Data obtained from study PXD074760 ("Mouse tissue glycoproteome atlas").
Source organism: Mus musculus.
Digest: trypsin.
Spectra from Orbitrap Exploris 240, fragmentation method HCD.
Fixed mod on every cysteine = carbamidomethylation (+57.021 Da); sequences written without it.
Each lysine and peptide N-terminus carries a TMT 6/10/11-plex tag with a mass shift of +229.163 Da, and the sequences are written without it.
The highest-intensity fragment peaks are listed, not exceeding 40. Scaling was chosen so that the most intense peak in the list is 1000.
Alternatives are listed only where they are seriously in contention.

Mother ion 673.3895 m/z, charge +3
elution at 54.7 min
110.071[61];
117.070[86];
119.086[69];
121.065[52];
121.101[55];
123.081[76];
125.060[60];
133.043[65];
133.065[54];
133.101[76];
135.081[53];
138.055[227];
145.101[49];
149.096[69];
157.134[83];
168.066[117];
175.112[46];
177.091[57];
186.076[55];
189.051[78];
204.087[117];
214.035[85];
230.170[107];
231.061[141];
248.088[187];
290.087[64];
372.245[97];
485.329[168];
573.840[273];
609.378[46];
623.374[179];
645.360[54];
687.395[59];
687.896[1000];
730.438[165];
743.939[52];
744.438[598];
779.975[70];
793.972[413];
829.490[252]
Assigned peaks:
248.09  y2 +ND
687.40  y11^2+
372.25  b2 +AA
485.33  b3 +I
645.36  b4 +C
573.84  b7^2+ +SGK
623.37  b8^2+ +V
687.90  b9^2+ +E
744.44  b10^2+ +I
793.97  b11^2+ +V
829.49  b12^2+ +A
231.06  y2-NH3
133.04  C(cam) immonium
230.17  whole tag
Interpretation: AAICSGKVEIVAIND (very strong, 99%)
Modified residues: only the fixed ones | Precursor mass error: +9.1 ppm | Explained intensity: 64% | Bonds covered: 10 of 14 | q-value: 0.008